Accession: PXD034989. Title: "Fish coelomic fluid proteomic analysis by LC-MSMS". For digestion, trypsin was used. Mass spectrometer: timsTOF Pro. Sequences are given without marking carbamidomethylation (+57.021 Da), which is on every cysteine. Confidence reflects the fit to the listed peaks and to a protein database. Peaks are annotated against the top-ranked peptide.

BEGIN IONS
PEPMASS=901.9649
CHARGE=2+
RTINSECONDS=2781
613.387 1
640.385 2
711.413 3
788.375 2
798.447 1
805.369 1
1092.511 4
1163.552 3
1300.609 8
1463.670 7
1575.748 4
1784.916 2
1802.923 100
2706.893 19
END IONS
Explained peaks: {"b5": 640.385, "b6": 711.413, "b7": 798.447, "y7": 805.369, "y10": 1092.511, "y11": 1163.552, "y12": 1300.609, "y13": 1463.670, "precursor": 1802.923}
Candidate peptides:
1. LLIYHASSLESETPSR: 90%
Chemical formula: C79H127N21O27
Explained intensity: 82%
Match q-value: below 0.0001
Precursor neutral mass: 1801.915 Da